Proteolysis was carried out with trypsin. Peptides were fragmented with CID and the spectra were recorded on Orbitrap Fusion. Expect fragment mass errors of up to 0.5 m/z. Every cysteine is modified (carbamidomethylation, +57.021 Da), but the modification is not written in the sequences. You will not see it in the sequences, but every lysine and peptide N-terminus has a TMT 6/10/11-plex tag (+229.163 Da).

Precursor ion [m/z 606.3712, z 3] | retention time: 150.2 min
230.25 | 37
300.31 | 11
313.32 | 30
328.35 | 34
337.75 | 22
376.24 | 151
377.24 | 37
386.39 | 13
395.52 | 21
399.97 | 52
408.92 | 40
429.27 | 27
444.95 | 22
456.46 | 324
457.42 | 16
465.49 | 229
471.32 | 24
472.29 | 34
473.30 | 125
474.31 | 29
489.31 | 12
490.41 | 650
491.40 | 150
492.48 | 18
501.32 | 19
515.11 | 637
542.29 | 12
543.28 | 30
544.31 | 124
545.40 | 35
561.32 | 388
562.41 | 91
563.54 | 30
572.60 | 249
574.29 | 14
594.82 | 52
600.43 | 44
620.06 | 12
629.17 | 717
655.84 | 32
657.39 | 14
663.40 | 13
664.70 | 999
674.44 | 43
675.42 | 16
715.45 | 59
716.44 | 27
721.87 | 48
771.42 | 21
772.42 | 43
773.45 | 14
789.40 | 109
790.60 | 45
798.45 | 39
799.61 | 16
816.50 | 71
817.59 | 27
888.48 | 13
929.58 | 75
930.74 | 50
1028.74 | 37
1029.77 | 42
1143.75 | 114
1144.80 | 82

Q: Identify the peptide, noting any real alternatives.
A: LQMLTLVDLANK
Match confidence: 99%
Lower-ranked matches: nothing close

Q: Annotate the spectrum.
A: 337.75 -> y(4)^2, 376.24 -> y(1), 377.24 -> y(1) M+1, 444.95 -> y(6)^2, 456.46 -> b(6)-H2O^2, 465.49 -> b(6)^2, 471.32 -> b(2), 472.29 -> y(2)-H2O, 473.30 -> y(2)-NH3, 474.31 -> y(2)-NH3 M+1, 490.41 -> y(2), 491.40 -> y(2) M+1, 515.11 -> b(7)^2, 544.31 -> y(3)-NH3, 545.40 -> y(3)-NH3 M+1, 561.32 -> y(3), 562.41 -> y(3) M+1, 572.60 -> b(8)^2, 629.17 -> b(9)^2, 664.70 -> b(10)^2, 674.44 -> y(4), 675.42 -> y(4) M+1, 715.45 -> b(4), 716.44 -> b(4) M+1, 771.42 -> y(5)-H2O, 772.42 -> y(5)-NH3, 773.45 -> y(5)-NH3 M+1, 789.40 -> y(5), 790.60 -> y(5) M+1, 798.45 -> b(5)-H2O, 799.61 -> b(5)-H2O M+1, 816.50 -> b(5), 817.59 -> b(5) M+1, 929.58 -> b(6), 930.74 -> b(6) M+1, 1028.74 -> b(7), 1143.75 -> b(8), 1144.80 -> b(8) M+1

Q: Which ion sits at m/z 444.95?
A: The peak at m/z 444.95 is assigned to y(6)^2, which represents the last 6 residues (VDLANK), charge 2+.

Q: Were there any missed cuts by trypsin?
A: No, none.

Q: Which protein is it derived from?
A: COP9 signalosome complex subunit 7b (PAPYR_3874, A0ABQ8ULT3), residues 94 to 105.